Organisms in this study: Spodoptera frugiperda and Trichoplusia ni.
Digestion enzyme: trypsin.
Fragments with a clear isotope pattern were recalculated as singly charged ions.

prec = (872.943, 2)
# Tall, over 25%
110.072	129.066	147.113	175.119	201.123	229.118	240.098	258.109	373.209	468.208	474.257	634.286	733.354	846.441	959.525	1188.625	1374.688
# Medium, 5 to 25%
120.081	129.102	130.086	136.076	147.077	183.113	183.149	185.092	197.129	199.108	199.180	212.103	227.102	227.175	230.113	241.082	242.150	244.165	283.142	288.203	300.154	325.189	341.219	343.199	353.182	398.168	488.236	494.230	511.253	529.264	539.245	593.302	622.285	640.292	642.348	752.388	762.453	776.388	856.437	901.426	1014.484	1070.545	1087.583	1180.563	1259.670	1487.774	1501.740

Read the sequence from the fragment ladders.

Neutral precursor mass: 1743.871 Da, from m/z 872.943 at charge 2+.

From a start of water plus a proton (19.018), the y ions read from the C-terminal end:
y1 147.113: +128.095 = K
y3 373.209: +226.096 = perhaps E + P (order unknown)
y4 474.257: +101.048 = T
y5 634.286: +160.029 = C(+57.02)
y6 733.354: +99.068 = V
y7 846.441: +113.087 = L/I
y8 959.525: +113.084 = L/I
y9 1087.583: +128.058 = Q
y10 1188.625: +101.042 = T
y11 1259.670: +71.045 = A
y12 1374.688: +115.018 = D
y13 1487.774: +113.086 = L/I
MH+ exceeds the last y ion by 257.10, corresponding to perhaps A + W, or E + Q (order unknown)

From these steps alone: [gap 257.10]LDATQLLVC[+57.0215]T[gap 226.096]K. Read L as L or I.

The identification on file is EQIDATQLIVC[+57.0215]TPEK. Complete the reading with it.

Gap 257.10 -> EQ (257.101)
Gap 226.096 -> PE (226.095)
The whole peptide comes to 1743.871 Da, against 1743.871 measured.

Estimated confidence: high
Ion assignments: 147.113 y1, 373.209 y3, 474.257 y4, 634.286 y5, 733.354 y6, 846.441 y7, 959.525 y8, 1087.583 y9, 1188.625 y10, 1259.670 y11, 1374.688 y12, 1487.774 y13, 258.109 b2, 129.102 y1-H2O, 130.086 y1-NH3, 240.098 b2-H2O, 241.082 b2-NH3, 353.182 b3-H2O, 468.208 b4-H2O, 539.245 b5-H2O, 640.292 b6-H2O, 230.113 a2, 343.199 a3, 199.108 int(TP), 199.180 int(LI-CO), 201.123 int(ID-CO), 227.102 int(PE), 227.175 int(LI), 229.118 int(ID), 242.150 int(QI), 300.154 int(IDA)